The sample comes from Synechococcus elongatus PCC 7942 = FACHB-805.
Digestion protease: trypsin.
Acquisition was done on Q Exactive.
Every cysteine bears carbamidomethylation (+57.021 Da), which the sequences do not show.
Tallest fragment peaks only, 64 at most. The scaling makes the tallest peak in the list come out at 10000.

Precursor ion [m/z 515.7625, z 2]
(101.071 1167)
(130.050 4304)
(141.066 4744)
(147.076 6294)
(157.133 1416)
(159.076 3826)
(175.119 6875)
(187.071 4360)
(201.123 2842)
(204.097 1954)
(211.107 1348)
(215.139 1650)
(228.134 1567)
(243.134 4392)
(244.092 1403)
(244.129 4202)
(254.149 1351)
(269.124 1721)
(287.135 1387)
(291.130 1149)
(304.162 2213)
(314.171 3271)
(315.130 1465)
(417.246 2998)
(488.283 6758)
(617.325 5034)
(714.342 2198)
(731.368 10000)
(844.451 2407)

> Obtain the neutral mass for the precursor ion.
Result 1029.510 Da; calc: (m/z − 1.00728) × 2.

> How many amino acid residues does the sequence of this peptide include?
Residue count: 9.

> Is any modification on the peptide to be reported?
No.

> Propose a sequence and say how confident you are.
  ADLNEAIER, probability 99%

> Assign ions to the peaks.
a2 159.076, y1 175.119, b2 187.071, internal IE-CO 215.139, internal LN 228.134, internal IE 243.134, internal NE 244.092, y2-NH3 287.135, y2 304.162, internal EAI 314.171, internal NEA 315.130, y3 417.246, y4 488.283, y5 617.325, y6-NH3 714.342, y6 731.368, y7 844.451

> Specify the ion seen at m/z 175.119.
Ion y1 is the peak at m/z 175.119: the last residue (R), charge 1+.